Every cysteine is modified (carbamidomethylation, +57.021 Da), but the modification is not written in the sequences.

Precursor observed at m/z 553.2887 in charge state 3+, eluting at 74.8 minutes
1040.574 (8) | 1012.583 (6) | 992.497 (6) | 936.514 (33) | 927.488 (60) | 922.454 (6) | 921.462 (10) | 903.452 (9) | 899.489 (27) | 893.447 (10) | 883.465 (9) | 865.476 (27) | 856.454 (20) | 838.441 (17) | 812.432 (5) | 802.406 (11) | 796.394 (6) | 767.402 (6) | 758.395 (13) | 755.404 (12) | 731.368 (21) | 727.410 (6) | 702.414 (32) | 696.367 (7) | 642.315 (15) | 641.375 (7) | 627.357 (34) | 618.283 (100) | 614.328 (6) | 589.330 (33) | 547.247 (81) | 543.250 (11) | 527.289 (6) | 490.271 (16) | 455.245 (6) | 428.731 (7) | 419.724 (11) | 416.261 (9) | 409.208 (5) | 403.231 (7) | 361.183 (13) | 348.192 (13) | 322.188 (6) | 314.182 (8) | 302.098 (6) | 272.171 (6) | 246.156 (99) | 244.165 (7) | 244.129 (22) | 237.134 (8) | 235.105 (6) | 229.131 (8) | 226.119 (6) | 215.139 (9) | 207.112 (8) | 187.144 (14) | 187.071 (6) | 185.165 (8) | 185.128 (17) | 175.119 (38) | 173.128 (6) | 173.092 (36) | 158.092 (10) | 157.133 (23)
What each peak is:
| m/z | ion |
|---|---|
| 157.133 | internal AI-CO |
| 158.092 | y_1-NH3 |
| 173.092 | internal TA |
| 175.119 | y_1 |
| 185.128 | internal AI |
| 187.071 | internal GE |
| 187.144 | internal IT-CO |
| 215.139 | internal IT |
| 229.131 | y_2-NH3 |
| 244.129 | a_3 |
| 246.156 | y_2 |
| 302.098 | internal GED |
| 361.183 | y_3 |
| 419.724 | b_8-H2O++ |
| 428.731 | b_8++ |
| 455.245 | b_9-H2O++ |
| 543.250 | b_5 |
| 547.247 | y_5 |
| 614.328 | a_6 |
| 618.283 | y_6 |
| 627.357 | y_12-H2O++ |
| 642.315 | b_6 |
| 727.410 | a_7 |
| 731.368 | y_7 |
| 755.404 | b_7 |
| 758.395 | y_14++ |
| 802.406 | y_8 |
| 838.441 | b_8-H2O |
| 856.454 | b_8 |
| 899.489 | a_9 |
| 903.452 | y_9 |
| 927.488 | b_9 |
| 1012.583 | a_10 |
| 1040.574 | b_10 |
Proposed peptide: AAEDRVITAIAGEDAR (very strong)
From protein: ATP-dependent protease ATPase subunit HslU (hslU, Q5LLP0) | Order not shown by the fragments: E3-R5, G12-E13

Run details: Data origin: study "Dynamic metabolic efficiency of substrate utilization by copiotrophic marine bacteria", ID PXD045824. Species in the dataset: Alteromonas macleodii and Ruegeria pomeroyi DSS-3. Two copiotrophic marine bacteria, Ruegeria pomeroyi DSS-3 and Alteromonas macleodii MIT1002, were grown in batch culture on glucose, acetate, or both at equal carbon equivalents. Growth, uptake, respiration and gene and protein expression were followed through the growth cycle to understand determinants of bacterial growth and carbon use efficiency. Proteomes of biological triplicates were measured by label-free LC-MS/MS. The sample: strain: DSS-3; material: cells; medium: glucose + acetate. Enzyme used for proteolysis: trypsin. The mass spectrometer used for acquisition was Orbitrap Fusion.